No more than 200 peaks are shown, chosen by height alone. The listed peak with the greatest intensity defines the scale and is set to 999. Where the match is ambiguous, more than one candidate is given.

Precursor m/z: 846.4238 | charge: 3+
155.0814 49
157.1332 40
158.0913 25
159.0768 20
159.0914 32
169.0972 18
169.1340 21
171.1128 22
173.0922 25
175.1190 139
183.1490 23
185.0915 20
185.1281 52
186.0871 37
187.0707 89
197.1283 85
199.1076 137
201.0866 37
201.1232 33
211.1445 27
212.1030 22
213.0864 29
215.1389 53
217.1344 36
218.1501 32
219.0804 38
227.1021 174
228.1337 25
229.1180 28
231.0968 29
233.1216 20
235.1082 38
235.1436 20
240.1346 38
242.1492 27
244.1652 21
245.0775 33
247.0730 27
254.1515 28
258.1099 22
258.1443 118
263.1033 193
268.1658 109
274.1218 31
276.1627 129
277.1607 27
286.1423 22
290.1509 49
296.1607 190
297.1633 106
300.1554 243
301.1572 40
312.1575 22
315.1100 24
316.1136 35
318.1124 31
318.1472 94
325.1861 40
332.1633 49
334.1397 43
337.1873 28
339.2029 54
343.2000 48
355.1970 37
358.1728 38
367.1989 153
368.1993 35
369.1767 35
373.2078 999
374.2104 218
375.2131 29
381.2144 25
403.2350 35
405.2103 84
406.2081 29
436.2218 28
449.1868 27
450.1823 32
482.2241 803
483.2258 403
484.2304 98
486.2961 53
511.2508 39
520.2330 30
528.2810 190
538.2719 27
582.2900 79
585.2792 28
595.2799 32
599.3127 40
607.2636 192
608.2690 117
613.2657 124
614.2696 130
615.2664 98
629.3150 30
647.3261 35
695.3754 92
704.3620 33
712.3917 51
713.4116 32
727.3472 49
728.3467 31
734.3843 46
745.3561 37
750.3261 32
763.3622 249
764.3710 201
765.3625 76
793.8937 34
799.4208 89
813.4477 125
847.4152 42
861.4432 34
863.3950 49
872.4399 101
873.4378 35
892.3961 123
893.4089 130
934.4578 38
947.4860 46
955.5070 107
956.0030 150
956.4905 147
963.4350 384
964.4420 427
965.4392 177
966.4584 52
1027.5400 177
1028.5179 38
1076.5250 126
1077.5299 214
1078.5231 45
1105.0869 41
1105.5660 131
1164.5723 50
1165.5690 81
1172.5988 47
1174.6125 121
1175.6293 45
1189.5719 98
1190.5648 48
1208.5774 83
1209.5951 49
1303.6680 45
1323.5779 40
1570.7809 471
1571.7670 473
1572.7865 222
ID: AGITANAIC[Carbamidomethyl]PGYIATEMVM[Oxidation]AIPEK
Assignment confidence: 0.75
Other contenders: AGITANAIC[Carbamidomethyl]PGYIATEM[Oxidation]VMAIPEK - 0.15
The site of the modification is ambiguous.
Protein: Acetoacetyl-CoA reductase (phbB, Q5LXA9) | Location: 168-191 | Protein's organism: Ruegeria pomeroyi | Precursor neutral mass: 2536.250 Da
Annotated peaks, taking the likeliest candidate: y3+ at 373.2078 | y4+ at 486.2961 | y6+ at 704.3620 | y8+ at 934.4578 | y10+ at 1164.5723 | b3+ at 242.1492 | b4+ at 343.2000 | b6+ at 528.2810 | b7+ at 599.3127 | b8+ at 712.3917 | b9+ at 872.4399 | b12+ at 1189.5719 | y2-H2O+ at 258.1443 | y3-H2O+ at 355.1970 | b4-H2O+ at 325.1861 | b6-NH3+ at 511.2508 | b7-NH3+ at 582.2900 | b8-NH3+ at 695.3754 | int. PGY at 318.1472 | int. M[Oxidation]AI at 332.1633 | int. TANA at 358.1728 | y3+ M+1 at 374.2104 | y3+ M+2 at 375.2131 | b9+ M+1 at 873.4378 | b12+ M+1 at 1190.5648

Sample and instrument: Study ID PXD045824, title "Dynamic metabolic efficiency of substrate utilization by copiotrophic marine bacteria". Organisms in this study: Alteromonas macleodii and Ruegeria pomeroyi DSS-3. Sample details: strain: DSS-3; material: cells; medium: acetate. Proteolysis was carried out with trypsin. Which instrument? Orbitrap Fusion.